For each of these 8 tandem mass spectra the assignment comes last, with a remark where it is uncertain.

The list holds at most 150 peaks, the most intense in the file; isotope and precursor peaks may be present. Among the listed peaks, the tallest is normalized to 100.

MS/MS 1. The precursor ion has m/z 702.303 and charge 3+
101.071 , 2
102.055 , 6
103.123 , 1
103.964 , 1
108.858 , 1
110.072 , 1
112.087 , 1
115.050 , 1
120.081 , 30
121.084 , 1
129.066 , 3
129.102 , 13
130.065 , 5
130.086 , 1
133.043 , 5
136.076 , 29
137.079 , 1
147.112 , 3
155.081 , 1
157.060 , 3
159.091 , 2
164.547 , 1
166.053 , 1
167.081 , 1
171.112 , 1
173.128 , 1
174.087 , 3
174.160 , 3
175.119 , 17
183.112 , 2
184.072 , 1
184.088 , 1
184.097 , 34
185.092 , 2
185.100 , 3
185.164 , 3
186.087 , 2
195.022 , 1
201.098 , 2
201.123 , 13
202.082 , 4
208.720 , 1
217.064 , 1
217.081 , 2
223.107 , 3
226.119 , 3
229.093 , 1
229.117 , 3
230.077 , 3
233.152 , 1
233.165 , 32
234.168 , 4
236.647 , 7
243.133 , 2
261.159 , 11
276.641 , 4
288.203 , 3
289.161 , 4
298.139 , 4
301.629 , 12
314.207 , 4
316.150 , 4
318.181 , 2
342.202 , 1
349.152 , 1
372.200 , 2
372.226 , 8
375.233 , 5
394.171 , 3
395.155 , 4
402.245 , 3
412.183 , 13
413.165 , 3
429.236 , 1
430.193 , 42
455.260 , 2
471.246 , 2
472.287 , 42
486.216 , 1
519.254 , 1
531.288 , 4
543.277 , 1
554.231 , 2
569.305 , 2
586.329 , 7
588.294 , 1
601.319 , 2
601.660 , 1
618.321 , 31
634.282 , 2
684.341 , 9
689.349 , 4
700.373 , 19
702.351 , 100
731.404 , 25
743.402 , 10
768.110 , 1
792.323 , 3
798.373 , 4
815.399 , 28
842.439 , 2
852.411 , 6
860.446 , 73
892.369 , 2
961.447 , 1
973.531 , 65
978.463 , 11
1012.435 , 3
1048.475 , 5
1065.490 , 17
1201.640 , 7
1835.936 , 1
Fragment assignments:
102.055 → Imm-E
112.087 → Imm-R-NH3
120.081 → Imm-F
121.084 → Imm-F 13C
136.076 → Imm-Y
137.079 → Imm-Y 13C
175.119 → y1
233.165 → a2
234.168 → a2 13C
236.647 → y4++
261.159 → b2
288.203 → y2
318.181 → b3
375.233 → y3
455.260 → y4-NH3
472.287 → y4
519.254 → b5
569.305 → y5-NH3
586.329 → y5
634.282 → b6
700.373 → y6
798.373 → y7-NH3
815.399 → y7
892.369 → b8
978.463 → y8
1048.475 → y9-NH3
1065.490 → y9
Best hit: FLGSNDEEM[+15.9949]SYDNNPSIR at M+1
Conf.: very high
Calculated monoisotopic mass: 2102.8851 Da; Precursor neutral mass: 2103.887 Da (M+1 peak)

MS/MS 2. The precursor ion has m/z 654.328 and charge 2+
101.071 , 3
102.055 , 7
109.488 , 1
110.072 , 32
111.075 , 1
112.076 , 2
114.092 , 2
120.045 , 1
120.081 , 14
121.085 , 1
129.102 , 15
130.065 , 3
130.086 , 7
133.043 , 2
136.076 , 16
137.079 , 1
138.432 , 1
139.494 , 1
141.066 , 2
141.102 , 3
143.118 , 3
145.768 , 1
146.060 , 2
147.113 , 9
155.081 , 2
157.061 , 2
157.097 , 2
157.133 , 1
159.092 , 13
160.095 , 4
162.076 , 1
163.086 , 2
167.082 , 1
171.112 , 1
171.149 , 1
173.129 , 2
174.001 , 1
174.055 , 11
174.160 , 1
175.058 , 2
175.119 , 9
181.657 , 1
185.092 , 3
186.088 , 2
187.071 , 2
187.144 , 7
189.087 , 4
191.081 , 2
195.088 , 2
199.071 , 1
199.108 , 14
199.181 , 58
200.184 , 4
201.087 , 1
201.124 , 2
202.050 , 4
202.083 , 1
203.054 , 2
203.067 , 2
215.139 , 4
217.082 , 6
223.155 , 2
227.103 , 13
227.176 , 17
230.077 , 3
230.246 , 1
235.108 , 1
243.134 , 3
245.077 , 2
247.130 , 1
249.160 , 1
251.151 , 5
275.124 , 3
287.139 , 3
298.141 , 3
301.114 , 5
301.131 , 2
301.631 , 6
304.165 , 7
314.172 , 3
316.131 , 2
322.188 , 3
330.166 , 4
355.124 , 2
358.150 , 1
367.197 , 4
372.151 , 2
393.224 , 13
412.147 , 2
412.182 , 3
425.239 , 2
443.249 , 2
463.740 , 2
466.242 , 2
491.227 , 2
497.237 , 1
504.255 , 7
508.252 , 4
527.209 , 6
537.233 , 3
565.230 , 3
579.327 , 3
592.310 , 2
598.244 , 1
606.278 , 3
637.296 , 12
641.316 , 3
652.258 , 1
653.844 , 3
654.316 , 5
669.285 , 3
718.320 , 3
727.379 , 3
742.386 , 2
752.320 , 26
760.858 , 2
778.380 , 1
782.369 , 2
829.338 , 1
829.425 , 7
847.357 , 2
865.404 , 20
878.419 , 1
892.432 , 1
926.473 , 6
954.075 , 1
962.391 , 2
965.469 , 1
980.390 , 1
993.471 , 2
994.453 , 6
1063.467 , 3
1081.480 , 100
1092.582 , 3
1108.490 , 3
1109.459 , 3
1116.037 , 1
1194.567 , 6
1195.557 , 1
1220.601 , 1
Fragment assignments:
102.055 → Imm-E
120.081 → Imm-F
121.085 → Imm-F 13C
173.129 → int IS-CO
175.119 → y1
187.071 → int DA
189.087 → int SE-CO
199.071 → int SE-H2O
199.181 → a2
200.184 → a2 13C
201.124 → int IS
215.139 → int EI-CO
217.082 → int SE
227.176 → b2
243.134 → int EI
245.077 → int DE
322.188 → y2
330.166 → int ISE
393.224 → y3
425.239 → b4-H2O
443.249 → b4
491.227 → y4-NH3
508.252 → y4
637.296 → y5
752.320 → y6
865.404 → y7
994.453 → y8
1063.467 → y9-H2O
1081.480 → y9
1194.567 → y10
Best hit: IISEIDEDAFR
Conf.: very high
Calculated monoisotopic mass: 1306.6405 Da; Precursor neutral mass: 1306.641 Da; Specificity: one end was not made by the enzyme

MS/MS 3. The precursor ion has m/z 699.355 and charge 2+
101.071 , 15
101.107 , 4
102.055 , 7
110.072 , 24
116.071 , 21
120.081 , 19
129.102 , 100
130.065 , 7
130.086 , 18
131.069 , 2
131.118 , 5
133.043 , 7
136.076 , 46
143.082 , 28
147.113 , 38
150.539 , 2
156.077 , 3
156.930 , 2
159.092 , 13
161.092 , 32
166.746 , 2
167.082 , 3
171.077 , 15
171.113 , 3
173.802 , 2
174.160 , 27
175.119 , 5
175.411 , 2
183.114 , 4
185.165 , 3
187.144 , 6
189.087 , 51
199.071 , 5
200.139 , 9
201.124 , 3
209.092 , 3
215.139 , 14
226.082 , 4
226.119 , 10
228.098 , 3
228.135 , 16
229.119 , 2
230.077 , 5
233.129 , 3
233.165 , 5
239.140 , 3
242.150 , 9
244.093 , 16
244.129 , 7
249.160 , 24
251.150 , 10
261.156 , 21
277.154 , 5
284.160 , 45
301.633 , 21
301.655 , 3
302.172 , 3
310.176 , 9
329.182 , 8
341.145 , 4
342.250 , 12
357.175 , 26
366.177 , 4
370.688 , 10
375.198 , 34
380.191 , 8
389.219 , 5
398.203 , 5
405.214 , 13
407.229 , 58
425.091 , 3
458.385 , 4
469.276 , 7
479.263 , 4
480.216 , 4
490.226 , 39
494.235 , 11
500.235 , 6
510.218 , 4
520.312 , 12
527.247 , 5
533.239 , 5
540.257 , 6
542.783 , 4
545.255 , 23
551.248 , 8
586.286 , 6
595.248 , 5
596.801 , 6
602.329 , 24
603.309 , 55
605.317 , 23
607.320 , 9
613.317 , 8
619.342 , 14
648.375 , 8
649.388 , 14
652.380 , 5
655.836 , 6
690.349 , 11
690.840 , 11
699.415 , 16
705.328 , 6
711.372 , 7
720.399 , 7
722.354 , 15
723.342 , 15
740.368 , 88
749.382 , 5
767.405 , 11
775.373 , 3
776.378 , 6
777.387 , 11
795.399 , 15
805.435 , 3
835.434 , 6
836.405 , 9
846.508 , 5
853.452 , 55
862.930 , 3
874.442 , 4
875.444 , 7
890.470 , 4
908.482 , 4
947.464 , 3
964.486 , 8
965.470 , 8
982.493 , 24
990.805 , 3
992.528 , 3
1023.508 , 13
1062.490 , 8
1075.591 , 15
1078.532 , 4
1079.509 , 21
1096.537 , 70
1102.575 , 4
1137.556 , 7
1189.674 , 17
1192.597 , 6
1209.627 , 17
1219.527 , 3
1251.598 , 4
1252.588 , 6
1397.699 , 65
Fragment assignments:
101.107 → Imm-K
102.055 → Imm-E
110.072 → Imm-H
129.102 → y1-H2O
130.086 → y1-NH3
147.113 → y1
161.092 → a2
171.077 → b2-H2O
187.144 → int TL-CO
189.087 → b2
200.139 → int LN-CO
201.124 → int LD-CO
215.139 → int TL
226.082 → int NE-H2O
228.135 → int LN
229.119 → int LD
230.077 → int DN
244.093 → int NE
244.129 → y2-NH3
251.150 → int LH
261.156 → y2
284.160 → b3-H2O
302.172 → b3
329.182 → int TLN
357.175 → int LNE
366.177 → int HLD
370.688 → y6++
375.198 → y3
380.191 → int ELH
398.203 → b7++
479.263 → int LHLD
480.216 → int HLDN
490.226 → y4
494.235 → int NELH
527.247 → b5-H2O
540.257 → y9-NH3++
545.255 → b5
586.286 → y5-NH3
596.801 → y10-NH3++
603.309 → y5
605.317 → y10++
655.836 → y11++
690.349 → p-H2O++
690.840 → p-NH3++
722.354 → y6-H2O
723.342 → y6-NH3
740.368 → y6
767.405 → a7
777.387 → b7-H2O
795.399 → b7
835.434 → y7-H2O
853.452 → y7
890.470 → b8-H2O
908.482 → b8
964.486 → y8-H2O
965.470 → y8-NH3
982.493 → y8
1023.508 → b9
1078.532 → y9-H2O
1079.509 → y9-NH3
1096.537 → y9
1137.556 → b10
1192.597 → y10-NH3
1209.627 → y10
1251.598 → b11
1397.699 → p
Best hit: STLNELHLDNNK
Conf.: very high
Calculated monoisotopic mass: 1396.6947 Da; Protein's organism: Xenopus laevis; Precursor neutral mass: 1396.695 Da; Specificity: one end was not made by the enzyme

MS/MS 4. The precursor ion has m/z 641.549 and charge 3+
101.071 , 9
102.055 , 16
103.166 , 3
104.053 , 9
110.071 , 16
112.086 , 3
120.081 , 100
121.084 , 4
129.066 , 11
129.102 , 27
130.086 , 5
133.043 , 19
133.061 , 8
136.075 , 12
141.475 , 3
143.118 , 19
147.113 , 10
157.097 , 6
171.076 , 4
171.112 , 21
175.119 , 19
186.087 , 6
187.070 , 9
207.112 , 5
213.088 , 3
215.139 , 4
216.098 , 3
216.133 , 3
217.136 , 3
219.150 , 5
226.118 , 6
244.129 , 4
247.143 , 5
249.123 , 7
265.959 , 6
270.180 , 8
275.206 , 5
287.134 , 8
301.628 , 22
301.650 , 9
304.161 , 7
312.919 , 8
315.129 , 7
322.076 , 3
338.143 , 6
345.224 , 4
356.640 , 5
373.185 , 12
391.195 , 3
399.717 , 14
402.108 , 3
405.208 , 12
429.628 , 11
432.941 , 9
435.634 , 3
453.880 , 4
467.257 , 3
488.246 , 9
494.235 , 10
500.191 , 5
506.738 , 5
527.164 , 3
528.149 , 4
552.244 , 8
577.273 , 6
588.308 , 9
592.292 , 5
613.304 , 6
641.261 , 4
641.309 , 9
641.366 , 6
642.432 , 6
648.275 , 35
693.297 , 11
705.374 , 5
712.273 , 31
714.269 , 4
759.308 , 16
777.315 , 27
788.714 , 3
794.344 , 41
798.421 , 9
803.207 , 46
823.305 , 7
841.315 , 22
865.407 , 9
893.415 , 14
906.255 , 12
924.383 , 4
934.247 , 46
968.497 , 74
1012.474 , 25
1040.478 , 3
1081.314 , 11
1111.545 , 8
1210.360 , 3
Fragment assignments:
102.055 → Imm-E
104.053 → Imm-M
110.071 → Imm-H
112.086 → Imm-R-NH3
120.081 → Imm-F
121.084 → Imm-F 13C
133.043 → Imm-C(cam)
175.119 → y1
287.134 → y2-NH3
304.161 → y2
356.640 → y5++
402.108 → b6++
405.208 → y3
488.246 → y4-CH4SO
528.149 → int C[+57.0215]HDD
552.244 → y4
648.275 → y5-CH4SO
712.273 → y5
777.315 → y6-CH4SO
803.207 → b6
823.305 → y6-H2O
841.315 → y6
906.255 → a7
924.383 → y7-CH4SO
934.247 → b7
1081.314 → b8
1210.360 → b9
Best hit: DC[+57.0215]C[+57.0215]HDDMFEC[+57.0215]M[+15.9949]TER at M+1
Conf.: very high
Calculated monoisotopic mass: 1920.6205 Da; Precursor neutral mass: 1921.625 Da (M+1 peak)

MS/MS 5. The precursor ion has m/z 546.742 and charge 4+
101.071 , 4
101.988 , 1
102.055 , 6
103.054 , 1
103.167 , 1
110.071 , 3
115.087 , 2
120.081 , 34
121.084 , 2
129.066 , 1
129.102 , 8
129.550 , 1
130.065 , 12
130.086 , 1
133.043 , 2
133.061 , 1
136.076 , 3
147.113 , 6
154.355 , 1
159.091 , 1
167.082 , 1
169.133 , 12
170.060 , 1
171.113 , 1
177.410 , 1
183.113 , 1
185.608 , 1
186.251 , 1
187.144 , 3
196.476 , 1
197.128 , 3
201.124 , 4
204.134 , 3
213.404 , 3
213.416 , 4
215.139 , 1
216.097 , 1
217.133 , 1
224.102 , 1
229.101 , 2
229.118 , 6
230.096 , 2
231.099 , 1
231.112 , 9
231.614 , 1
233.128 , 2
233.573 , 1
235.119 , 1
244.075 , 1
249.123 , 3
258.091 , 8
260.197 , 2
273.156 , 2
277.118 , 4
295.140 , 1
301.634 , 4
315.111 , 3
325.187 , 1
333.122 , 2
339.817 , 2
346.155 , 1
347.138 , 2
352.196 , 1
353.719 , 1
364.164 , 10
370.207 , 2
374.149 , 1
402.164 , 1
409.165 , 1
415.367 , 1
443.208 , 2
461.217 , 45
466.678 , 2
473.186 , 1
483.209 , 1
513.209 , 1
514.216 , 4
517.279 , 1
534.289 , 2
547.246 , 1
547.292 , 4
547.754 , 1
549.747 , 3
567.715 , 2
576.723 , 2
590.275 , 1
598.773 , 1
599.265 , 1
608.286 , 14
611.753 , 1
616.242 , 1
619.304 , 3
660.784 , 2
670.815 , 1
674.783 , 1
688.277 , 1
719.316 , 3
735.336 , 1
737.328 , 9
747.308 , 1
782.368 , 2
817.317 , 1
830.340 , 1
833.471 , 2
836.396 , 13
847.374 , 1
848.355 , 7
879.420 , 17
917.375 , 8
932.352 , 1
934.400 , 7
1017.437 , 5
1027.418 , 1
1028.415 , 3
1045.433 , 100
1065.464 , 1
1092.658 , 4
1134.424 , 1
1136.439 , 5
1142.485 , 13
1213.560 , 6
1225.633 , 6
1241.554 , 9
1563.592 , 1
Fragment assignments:
101.071 → Imm-Q
102.055 → Imm-E
110.071 → Imm-H
120.081 → Imm-F
121.084 → Imm-F 13C
129.102 → y1-H2O
130.086 → y1-NH3
133.043 → Imm-C(cam)
147.113 → y1
201.124 → a2
204.134 → y2
229.118 → b2
231.112 → y4++
231.614 → y4++ 13C
315.111 → int PC[+57.0215]G
346.155 → y3-H2O
347.138 → y3-NH3
364.164 → y3
443.208 → y4-H2O
461.217 → y4
473.186 → b4
483.209 → b12+++
608.286 → y5
616.242 → b10-H2O++
674.783 → b11++
737.328 → y6
747.308 → b6
830.340 → b7-H2O
836.396 → y7
847.374 → y14-H2O++
848.355 → b7
1027.418 → y17-NH3++
1136.439 → b9
Best hit: LDEDHHTC[+57.0215]QP[+15.9949]VVEFPC[+57.0215]GK
Conf.: moderate
Precursor neutral mass: 2182.939 Da

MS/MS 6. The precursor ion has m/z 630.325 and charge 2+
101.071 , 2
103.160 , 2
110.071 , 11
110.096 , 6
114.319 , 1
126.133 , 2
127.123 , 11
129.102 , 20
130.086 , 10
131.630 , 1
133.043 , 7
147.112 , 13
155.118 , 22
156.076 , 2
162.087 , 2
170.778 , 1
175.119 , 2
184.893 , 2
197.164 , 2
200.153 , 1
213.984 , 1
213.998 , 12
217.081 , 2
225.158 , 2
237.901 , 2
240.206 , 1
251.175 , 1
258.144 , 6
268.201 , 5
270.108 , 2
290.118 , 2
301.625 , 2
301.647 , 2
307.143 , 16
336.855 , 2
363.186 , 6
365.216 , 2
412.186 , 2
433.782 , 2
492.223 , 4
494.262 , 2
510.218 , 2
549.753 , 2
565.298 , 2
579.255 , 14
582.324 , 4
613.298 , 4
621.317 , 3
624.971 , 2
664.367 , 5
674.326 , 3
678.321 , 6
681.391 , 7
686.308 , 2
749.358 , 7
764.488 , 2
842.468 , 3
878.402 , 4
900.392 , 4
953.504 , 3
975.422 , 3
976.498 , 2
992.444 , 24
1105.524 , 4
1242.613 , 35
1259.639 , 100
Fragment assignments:
101.071 → Imm-Q
127.123 → a1
129.102 → y1-H2O
130.086 → y1-NH3
133.043 → Imm-C(cam)
147.112 → y1
155.118 → b1
240.206 → a2
251.175 → b2-NH3
258.144 → int AVS
268.201 → b2
290.118 → y2-NH3
307.143 → y2
365.216 → b3-NH3
492.223 → y4
494.262 → b4-NH3
565.298 → b5-NH3
579.255 → y5
582.324 → b5
621.317 → p-H2O++
664.367 → b6-NH3
678.321 → y6
681.391 → b6
749.358 → y7
878.402 → y8
953.504 → b9
975.422 → y9-NH3
992.444 → y9
1105.524 → y10
1259.639 → p
Best hit: [+26.0157]-KLNEAVSGQC[+57.0215]K
Conf.: high
Calculated monoisotopic mass: 1258.6340 Da; Protein's organism: Xenopus laevis; Precursor neutral mass: 1258.635 Da

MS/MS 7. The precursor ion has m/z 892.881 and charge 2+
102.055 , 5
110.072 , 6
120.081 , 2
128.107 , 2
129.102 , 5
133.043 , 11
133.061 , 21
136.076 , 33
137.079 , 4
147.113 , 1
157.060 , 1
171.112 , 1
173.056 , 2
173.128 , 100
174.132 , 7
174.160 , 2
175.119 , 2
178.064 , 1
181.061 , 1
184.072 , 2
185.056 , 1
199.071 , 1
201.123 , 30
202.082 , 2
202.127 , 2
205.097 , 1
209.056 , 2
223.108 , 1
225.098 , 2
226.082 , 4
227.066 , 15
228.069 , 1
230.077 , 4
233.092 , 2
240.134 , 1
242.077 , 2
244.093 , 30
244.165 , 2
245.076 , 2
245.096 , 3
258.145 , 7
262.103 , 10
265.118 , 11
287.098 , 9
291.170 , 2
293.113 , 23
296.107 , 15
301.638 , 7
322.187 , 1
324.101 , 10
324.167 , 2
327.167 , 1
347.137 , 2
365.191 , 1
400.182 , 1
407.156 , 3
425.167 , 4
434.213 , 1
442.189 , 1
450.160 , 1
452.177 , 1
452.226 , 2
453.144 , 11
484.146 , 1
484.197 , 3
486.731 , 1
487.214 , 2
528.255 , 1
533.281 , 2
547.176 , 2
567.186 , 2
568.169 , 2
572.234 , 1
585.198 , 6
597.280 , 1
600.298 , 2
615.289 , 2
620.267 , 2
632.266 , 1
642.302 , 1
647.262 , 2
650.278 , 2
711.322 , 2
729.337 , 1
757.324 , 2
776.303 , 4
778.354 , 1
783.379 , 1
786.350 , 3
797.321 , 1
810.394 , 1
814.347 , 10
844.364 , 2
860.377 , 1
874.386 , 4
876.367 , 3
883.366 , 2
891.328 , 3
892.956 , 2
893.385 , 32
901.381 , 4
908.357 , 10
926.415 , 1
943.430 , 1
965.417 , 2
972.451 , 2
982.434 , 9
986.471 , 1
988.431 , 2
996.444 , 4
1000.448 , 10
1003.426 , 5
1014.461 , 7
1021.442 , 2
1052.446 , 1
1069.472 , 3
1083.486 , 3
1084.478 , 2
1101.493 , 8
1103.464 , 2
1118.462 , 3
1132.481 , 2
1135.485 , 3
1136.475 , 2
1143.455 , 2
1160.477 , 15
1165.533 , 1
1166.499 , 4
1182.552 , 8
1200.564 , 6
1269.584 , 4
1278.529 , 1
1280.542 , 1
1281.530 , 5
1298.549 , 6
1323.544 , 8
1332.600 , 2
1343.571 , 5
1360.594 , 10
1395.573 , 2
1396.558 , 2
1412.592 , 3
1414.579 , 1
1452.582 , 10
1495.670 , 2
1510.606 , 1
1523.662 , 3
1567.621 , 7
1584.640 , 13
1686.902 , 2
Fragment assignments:
102.055 → Imm-E
110.072 → Imm-H
133.043 → Imm-C(cam)
133.061 → y1
136.076 → Imm-Y
137.079 → Imm-Y 13C
171.112 → int LG
173.056 → int GN[+0.9840]
173.128 → a2
174.132 → a2 13C
201.123 → b2
202.082 → int N[+0.9840]N-CO
202.127 → b2 13C
225.098 → int HS
230.077 → int N[+0.9840]N
240.134 → b3-H2O
244.093 → y2-H2O
245.076 → y2-NH3
245.096 → y2-H2O 13C
258.145 → b3
262.103 → y2
265.118 → int YE-CO
287.098 → int GN[+0.9840]N
293.113 → int YE
296.107 → int C[+57.0215]Y-CO
324.101 → int C[+57.0215]Y
324.167 → int HSV
347.137 → int SVC[+57.0215]
365.191 → int NLH
400.182 → int LGN[+0.9840]N
407.156 → y3-H2O
425.167 → y3
450.160 → int GN[+0.9840]NY
452.226 → int NLHS
453.144 → int C[+57.0215]YE
484.197 → int HSVC[+57.0215]
487.214 → b5
528.255 → int YNLH
567.186 → y4-H2O
568.169 → y4-NH3
585.198 → y4
632.266 → b6-H2O
650.278 → b6
860.377 → b8-NH3
908.357 → y7
986.471 → a9
1003.426 → y8-H2O
1014.461 → b9
1021.442 → y8
1083.486 → b10-H2O
1101.493 → b10
1118.462 → y9-NH3
1135.485 → y9
1182.552 → b11-H2O
1200.564 → b11
1280.542 → y10-H2O
1281.530 → y10-NH3
1298.549 → y10
1332.600 → a12
1343.571 → b12-NH3
1360.594 → b12
1395.573 → y11-NH3
1412.592 → y11
1495.670 → a13
1523.662 → b13
1567.621 → y13-NH3
1584.640 → y13
Best hit: SLGN[+0.9840]NYNLHSVC[+57.0215]YEN
Conf.: high
Next best: SLGNN[+0.9840]YNLHSVC[+57.0215]YEN - very low
Calculated monoisotopic mass: 1783.7472 Da; Protein's organism: Xenopus laevis; Precursor neutral mass: 1783.747 Da

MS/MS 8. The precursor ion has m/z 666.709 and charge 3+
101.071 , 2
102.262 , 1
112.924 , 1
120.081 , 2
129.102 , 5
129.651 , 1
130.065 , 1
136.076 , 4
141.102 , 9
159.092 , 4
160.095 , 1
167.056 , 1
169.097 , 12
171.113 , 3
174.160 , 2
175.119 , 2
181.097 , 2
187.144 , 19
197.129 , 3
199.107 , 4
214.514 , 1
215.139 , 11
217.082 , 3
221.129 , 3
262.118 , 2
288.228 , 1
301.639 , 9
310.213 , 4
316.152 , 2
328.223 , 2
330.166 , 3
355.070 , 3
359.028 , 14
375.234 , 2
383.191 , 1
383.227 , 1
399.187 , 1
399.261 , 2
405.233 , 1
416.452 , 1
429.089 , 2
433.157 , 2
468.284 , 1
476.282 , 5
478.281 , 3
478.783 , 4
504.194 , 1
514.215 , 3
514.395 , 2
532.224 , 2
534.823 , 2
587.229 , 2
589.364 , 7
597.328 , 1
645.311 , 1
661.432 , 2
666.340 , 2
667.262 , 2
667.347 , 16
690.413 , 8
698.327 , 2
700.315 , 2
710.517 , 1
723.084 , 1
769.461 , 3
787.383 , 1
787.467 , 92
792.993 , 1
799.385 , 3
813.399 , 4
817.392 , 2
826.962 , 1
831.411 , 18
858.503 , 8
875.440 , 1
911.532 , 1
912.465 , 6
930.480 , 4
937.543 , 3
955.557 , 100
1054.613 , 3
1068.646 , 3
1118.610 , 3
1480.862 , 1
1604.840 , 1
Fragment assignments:
141.102 → int PA-CO
169.097 → int PA
171.113 → int PT-CO
175.119 → y1
181.097 → int PT-H2O
187.144 → a2
197.129 → b2-H2O
199.107 → int PT
215.139 → b2
217.082 → int SE
310.213 → b3-H2O
316.152 → int TDV
328.223 → b3
375.234 → y3
383.227 → int APTI
399.261 → b4
433.157 → int SETD
468.284 → b5-H2O
476.282 → y4
478.281 → y9++
478.783 → y9++ 13C
534.823 → y10++
589.364 → y5
597.328 → b6-H2O
690.413 → y6
769.461 → y7-H2O
787.467 → y7
813.399 → b8-H2O
831.411 → b8
858.503 → y8
912.465 → b9-H2O
930.480 → b9
937.543 → y9-H2O
955.557 → y9
1068.646 → y10
Best hit: ITLASETDVLPAPTITISR
Conf.: very high
Calculated monoisotopic mass: 1997.1045 Da; Precursor neutral mass: 1997.105 Da

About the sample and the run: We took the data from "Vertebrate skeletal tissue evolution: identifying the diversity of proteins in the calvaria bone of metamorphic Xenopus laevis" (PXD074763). The sample was obtained from Xenopus laevis. Digestion of the proteins employed trypsin. Tandem mass spectra were obtained on Q Exactive HF-X. These are deconvoluted peaks, so an ion of higher charge, the precursor included, can appear at its 1+ m/z.